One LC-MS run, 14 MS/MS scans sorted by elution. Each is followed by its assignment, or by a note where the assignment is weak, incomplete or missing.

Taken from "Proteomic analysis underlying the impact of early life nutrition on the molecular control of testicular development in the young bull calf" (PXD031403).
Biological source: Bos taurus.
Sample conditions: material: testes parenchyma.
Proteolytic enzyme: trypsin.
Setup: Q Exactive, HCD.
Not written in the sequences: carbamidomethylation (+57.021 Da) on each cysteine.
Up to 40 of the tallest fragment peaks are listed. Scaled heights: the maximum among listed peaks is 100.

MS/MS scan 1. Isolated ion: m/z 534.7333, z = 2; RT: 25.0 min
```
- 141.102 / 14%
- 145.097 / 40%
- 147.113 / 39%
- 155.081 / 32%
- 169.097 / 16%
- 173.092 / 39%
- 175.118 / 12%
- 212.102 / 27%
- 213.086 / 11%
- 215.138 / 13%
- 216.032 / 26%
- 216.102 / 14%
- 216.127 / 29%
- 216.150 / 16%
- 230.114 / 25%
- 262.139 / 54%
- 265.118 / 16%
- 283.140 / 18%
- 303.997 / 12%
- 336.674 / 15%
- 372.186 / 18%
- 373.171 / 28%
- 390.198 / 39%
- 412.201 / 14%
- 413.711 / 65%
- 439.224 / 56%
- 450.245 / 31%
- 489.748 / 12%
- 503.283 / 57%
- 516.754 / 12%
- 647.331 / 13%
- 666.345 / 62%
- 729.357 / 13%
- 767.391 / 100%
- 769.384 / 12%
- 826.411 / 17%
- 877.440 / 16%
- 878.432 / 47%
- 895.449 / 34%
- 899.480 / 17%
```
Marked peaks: nothing assigned
Shortlist: unassigned
Seems to contain ions of: ATQTYLQDK [z=2] - y1 147.113, b2 173.092, y2 262.139, y3 390.198, y4 503.283, y5 666.345, y6 767.391, y7 895.449

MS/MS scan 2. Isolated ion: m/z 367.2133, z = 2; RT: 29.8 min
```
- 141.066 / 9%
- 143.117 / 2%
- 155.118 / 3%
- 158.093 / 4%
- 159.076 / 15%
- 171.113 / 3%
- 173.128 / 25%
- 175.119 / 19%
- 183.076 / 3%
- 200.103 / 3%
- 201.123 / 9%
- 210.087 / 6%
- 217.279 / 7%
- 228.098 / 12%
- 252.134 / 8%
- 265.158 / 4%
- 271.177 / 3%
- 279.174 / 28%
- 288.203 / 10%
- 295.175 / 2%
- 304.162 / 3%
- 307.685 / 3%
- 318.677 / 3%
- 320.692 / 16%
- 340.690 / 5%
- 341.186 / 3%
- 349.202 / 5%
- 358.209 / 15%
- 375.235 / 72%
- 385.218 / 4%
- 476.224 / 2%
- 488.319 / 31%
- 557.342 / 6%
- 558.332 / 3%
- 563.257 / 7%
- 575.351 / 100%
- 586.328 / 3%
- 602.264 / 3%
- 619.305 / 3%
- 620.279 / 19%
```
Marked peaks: nothing assigned
Shortlist: no peptide assigned

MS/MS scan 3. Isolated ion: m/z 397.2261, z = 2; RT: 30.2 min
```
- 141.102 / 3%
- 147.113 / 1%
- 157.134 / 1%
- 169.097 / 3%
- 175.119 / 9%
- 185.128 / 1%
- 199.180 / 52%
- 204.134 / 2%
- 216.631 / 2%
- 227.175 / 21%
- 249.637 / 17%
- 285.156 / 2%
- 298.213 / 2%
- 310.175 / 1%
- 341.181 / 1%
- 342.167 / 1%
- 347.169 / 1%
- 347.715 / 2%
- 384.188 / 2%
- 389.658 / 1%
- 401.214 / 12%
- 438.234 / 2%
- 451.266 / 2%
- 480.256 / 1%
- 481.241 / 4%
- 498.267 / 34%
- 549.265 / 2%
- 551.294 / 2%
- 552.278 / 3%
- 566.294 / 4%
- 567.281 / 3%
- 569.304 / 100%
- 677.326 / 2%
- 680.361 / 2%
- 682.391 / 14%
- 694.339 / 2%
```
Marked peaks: nothing assigned
Shortlist: unidentified

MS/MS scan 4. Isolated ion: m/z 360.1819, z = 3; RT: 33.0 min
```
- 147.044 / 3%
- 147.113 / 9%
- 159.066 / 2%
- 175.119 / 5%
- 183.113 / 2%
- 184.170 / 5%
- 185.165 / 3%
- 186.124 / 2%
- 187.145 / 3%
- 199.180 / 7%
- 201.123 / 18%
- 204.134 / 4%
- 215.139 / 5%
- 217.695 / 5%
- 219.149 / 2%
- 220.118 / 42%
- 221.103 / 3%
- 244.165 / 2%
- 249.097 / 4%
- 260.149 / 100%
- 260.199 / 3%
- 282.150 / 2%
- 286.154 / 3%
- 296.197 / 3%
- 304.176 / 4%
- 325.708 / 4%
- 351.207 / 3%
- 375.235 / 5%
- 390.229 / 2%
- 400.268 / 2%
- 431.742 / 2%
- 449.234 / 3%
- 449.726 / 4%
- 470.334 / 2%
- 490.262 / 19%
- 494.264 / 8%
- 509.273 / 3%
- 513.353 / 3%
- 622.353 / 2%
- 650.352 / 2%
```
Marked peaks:
ion	m/z
y1	147.113
y2	204.134
y3	351.207
y6	650.352
y2-H2O	186.124
y8-H2O(2+)	449.234
y8-NH3(2+)	449.726
Shortlist: {"YQHGLEFGK": "tentative, 60%"}

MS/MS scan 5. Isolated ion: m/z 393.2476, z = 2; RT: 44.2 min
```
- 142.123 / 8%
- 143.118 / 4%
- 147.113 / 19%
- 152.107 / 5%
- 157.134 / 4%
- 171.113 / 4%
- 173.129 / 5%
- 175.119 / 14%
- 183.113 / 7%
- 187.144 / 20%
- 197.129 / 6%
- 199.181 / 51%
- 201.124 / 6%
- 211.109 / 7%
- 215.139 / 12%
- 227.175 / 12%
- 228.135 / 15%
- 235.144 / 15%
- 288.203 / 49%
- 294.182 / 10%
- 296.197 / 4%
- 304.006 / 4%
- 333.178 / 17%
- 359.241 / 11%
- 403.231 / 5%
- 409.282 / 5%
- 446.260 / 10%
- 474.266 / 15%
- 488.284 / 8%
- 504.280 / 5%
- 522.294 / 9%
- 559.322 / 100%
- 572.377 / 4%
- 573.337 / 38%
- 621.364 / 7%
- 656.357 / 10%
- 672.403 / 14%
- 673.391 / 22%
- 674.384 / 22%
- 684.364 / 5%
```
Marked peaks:
ion	m/z
y1	175.119
y2	288.203
y3	359.241
y4	488.284
y5	559.322
y6	672.403
b2	227.175
a2	199.181
Shortlist: {"ILAEAIR": "fairly confident, 90%"}

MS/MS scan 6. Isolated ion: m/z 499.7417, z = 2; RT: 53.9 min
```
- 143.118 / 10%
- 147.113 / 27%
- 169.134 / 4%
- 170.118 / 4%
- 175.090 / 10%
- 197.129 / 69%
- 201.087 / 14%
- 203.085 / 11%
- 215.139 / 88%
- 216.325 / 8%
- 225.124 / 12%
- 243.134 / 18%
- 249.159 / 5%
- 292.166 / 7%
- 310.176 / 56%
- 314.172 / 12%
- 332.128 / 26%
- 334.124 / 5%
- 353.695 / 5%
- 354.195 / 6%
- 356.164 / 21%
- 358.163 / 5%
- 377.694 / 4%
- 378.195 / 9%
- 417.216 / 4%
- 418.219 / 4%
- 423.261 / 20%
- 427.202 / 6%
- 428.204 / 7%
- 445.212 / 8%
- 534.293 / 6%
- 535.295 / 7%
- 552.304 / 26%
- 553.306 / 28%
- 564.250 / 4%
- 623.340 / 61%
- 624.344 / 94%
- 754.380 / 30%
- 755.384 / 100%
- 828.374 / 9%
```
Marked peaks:
ion	m/z
y1	147.113
y6	828.374
a2	143.118
Shortlist: {"AVYNSWMK": "doubtful, 35%"}
Probably mixed in: EIMAEIYK [z=2] - b2 243.134, y2 310.176, y3 423.261, b4 445.212, y4 552.304, y5 623.340, y6 754.380

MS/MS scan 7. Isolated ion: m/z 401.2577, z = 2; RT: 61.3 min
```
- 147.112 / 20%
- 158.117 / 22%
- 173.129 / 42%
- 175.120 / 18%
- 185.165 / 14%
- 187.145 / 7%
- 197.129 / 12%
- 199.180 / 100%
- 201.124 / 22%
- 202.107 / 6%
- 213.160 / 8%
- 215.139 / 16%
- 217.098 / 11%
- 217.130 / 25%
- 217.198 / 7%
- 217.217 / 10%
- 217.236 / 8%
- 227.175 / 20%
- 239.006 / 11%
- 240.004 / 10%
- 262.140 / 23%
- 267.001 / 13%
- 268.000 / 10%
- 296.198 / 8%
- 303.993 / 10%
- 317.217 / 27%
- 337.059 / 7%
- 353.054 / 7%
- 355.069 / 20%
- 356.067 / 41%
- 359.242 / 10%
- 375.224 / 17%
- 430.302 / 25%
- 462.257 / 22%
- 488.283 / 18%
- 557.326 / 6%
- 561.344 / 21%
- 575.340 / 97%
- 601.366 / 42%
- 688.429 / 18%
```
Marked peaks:
ion	m/z
y1	147.112
y2	262.140
y3	375.224
y4	462.257
y5	575.340
y6	688.429
b2	227.175
y5-H2O	557.326
a2	199.180
Shortlist: {"LLISLDK": "fairly confident, 95%"}

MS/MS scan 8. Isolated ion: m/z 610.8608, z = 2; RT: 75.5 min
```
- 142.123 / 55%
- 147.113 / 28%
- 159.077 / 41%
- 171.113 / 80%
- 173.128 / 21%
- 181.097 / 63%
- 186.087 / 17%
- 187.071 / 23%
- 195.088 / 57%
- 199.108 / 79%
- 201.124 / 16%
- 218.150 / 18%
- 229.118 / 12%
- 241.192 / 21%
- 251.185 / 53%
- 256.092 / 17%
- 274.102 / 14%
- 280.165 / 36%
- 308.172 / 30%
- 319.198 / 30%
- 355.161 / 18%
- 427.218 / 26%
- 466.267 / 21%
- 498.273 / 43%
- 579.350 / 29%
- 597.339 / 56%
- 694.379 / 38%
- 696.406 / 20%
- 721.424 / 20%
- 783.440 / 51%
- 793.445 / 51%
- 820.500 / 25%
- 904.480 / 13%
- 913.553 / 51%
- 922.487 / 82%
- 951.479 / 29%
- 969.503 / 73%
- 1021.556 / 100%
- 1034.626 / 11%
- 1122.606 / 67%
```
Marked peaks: nothing assigned
Shortlist: no confident match

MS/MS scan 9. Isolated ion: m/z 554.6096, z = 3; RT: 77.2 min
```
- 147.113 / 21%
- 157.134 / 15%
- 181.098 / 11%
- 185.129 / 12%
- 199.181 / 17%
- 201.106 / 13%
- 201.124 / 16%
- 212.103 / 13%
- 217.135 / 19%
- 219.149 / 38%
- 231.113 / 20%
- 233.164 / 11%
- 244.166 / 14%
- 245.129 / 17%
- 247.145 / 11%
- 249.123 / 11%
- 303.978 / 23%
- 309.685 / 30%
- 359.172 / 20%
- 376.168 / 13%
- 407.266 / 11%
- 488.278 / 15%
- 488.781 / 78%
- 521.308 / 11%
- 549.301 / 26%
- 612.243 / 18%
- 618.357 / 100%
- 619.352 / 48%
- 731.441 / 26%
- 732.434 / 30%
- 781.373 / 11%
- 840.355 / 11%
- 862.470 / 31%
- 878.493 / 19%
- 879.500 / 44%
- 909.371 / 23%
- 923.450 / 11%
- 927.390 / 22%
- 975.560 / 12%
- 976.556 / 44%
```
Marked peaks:
ion	m/z
y1	147.113
y3	407.266
y4	521.308
y5	618.357
y5(2+)	309.685
b5-H2O	612.243
b7-H2O	840.355
b8-H2O	927.390
a2	249.123
int PNF	359.172
Shortlist: {"EFSEHIDSVPNFLK": "fairly confident, 85%"}

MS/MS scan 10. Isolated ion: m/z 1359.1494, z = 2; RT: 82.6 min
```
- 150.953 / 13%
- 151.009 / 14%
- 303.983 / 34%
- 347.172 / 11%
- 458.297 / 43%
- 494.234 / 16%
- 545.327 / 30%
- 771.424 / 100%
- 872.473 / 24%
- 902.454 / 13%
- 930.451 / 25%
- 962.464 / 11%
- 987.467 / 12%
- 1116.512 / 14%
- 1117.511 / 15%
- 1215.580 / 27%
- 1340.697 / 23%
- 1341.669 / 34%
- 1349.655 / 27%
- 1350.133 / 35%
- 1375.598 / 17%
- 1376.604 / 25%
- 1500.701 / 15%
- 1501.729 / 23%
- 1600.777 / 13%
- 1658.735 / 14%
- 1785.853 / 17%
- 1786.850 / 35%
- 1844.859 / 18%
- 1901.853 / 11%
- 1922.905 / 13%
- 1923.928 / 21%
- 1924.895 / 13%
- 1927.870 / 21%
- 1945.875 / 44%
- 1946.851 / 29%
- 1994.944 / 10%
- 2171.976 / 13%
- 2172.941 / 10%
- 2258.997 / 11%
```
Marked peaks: nothing assigned
Shortlist: no confident match

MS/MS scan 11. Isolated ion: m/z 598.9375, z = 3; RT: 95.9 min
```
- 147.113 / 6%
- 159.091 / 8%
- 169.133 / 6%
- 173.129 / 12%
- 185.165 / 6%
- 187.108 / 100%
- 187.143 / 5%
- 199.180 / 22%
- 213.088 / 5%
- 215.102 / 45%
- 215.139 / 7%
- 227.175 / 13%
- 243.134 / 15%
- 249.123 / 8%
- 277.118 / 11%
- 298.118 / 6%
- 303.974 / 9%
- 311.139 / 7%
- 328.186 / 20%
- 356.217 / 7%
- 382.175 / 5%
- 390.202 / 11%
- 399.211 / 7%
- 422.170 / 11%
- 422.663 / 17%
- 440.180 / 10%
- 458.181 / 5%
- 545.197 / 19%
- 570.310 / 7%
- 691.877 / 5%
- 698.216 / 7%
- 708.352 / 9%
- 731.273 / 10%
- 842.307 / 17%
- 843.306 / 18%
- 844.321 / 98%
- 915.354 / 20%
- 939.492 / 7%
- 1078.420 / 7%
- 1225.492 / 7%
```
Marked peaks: nothing assigned
Shortlist: none found

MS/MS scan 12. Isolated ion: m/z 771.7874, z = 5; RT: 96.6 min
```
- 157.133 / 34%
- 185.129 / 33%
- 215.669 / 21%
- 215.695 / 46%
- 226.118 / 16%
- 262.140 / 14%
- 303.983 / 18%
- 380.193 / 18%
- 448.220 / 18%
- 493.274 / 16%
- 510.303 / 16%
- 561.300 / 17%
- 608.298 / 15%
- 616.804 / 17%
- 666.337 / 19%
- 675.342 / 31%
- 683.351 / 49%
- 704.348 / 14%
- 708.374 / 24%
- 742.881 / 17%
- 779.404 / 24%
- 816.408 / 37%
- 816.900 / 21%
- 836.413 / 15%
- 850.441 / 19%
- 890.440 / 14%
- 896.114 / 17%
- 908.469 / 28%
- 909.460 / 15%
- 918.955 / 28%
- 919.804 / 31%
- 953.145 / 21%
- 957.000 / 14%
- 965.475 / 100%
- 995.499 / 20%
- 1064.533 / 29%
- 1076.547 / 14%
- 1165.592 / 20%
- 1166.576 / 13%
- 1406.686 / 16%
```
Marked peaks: nothing assigned
Shortlist: not identified

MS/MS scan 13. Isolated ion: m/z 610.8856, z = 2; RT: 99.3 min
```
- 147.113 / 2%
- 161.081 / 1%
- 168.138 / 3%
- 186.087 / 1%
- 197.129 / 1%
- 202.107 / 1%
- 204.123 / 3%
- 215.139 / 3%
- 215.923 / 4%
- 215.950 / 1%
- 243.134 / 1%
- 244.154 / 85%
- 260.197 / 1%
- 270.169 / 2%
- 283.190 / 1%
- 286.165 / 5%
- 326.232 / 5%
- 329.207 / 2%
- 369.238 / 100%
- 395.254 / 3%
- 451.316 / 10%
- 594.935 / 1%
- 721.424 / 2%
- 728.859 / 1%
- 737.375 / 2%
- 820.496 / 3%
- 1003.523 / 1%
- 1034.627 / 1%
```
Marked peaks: nothing assigned
Shortlist: none found

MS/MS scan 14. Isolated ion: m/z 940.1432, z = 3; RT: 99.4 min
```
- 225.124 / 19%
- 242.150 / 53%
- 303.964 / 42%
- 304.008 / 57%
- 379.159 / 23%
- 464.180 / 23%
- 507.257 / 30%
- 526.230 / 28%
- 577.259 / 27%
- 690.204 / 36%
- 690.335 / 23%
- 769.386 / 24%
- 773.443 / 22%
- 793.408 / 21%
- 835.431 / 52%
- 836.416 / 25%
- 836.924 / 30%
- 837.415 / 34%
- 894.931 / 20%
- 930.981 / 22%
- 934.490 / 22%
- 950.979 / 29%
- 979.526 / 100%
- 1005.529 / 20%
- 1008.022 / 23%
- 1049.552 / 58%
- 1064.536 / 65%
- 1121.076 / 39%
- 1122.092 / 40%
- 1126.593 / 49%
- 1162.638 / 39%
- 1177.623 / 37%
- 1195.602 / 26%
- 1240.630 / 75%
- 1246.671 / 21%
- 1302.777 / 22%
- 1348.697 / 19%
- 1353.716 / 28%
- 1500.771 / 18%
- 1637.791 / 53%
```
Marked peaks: nothing assigned
Shortlist: none found
Seems to contain ions of: YSQFINFPIYVWSSK [z=2] - b3 379.159, y4 507.257, b4 526.230, y6 769.386, y8 979.526, y9 1126.593, y10 1240.630, y11 1353.716